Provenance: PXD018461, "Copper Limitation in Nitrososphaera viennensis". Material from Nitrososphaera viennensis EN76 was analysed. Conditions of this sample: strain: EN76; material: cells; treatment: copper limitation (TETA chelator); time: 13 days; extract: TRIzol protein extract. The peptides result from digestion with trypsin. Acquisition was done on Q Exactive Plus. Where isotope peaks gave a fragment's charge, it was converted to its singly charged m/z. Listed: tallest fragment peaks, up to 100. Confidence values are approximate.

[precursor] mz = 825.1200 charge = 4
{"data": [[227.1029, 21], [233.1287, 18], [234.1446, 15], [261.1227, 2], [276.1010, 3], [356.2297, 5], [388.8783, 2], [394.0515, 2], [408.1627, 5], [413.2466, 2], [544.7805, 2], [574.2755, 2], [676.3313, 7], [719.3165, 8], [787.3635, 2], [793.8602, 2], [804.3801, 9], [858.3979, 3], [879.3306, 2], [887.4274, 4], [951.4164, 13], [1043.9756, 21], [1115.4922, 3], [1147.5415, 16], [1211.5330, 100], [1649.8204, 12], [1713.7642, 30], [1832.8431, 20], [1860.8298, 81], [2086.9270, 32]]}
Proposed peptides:
* KGVAGGYGC[+57.0215]FESRTDAGFPEPYM[+15.9949]QNNDVSK | 90%
Calculated mass: 3296.4503 Da; Error: +0.2 ppm; Protein match: Uncharacterized protein (NVIE_1457, A0A060HQ44); Precursor neutral mass: 3296.451 Da; Residues the ladder does not order: K1-A4, G6-G17, P19-E20, P21-Y22, N25-V28, S29-K30
Interpreted peaks: 227.1029 -> int PE, 233.1287 -> int PY-CO, 234.1446 -> y2, 261.1227 -> int PY, 276.1010 -> int M[+15.9949]Q, 356.2297 -> b4, 413.2466 -> b5, 676.3313 -> y6, 719.3165 -> y12++, 787.3635 -> y7-NH3, 804.3801 -> y7, 951.4164 -> y8, 1043.9756 -> b20++, 1147.5415 -> y10-CH4SO, 1211.5330 -> y10, 1713.7642 -> b17, 1832.8431 -> a18, 1860.8298 -> b18, 2086.9270 -> b20